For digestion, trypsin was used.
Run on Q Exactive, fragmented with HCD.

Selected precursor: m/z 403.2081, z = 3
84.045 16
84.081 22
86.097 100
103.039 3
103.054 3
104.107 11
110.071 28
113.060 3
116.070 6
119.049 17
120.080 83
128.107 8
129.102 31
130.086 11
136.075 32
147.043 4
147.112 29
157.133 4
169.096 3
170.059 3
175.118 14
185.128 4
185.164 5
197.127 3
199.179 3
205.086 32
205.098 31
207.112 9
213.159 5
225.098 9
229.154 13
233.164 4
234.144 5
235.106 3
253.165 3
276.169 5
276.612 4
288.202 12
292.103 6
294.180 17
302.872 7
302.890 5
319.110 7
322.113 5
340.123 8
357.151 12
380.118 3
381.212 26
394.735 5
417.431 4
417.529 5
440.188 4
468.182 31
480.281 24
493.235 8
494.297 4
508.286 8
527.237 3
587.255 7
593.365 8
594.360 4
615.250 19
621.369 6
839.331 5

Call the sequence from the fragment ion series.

Precursor m/z 403.2081, charge 3+, neutral mass 1206.602 Da.

With water plus a proton (19.018) as the starting point, the y ladder from the C-terminus reads:
y1 147.112: +128.094 = K
y2 294.180: +147.068 = F
y3 381.212: +87.032 = S
y4 480.281: +99.069 = V
y5 593.365: +113.084 = L/I
From: last y ion; to: whole peptide (MH+); difference: 614.24 = an unread stretch

In the b series, reading runs from the N-terminus and begins at a proton (1.007):
b2 225.098: +224.091 = a gap that could be H + S
b3 340.123: +115.025 = D
b4 468.182: +128.059 = Q
b5 615.250: +147.068 = F

So far the sequence reads [224.091 Da]DQFLVSFK, with masses in place of the unread parts. L stands for leucine or isoleucine, which have the same mass.

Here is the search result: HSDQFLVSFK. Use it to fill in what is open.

HS accounts for the 224.091 gap (calc. 224.091).
Its calculated mass is 1206.603 Da, and the precursor gives 1206.602.

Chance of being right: 99%
Fragment matches: 147.112 y1+ +K, 294.180 y2+ +F, 381.212 y3+ +S, 480.281 y4+ +V, 593.365 y5+ +L, 225.098 b2+ +HS, 340.123 b3+ +D, 468.182 b4+ +Q, 615.250 b5+ +F, 129.102 y1-H2O+, 130.086 y1-NH3+, 276.169 y2-H2O+, 322.113 b3-H2O+, 440.188 a4+, 587.255 a5+, 185.164 internal LV-CO, 207.112 internal SF-CO, 213.159 internal LV, 235.106 internal SF, 84.045 immonium Q-NH3, 84.081 immonium K-NH3, 86.097 immonium L/I, 110.071 immonium H, 120.080 immonium F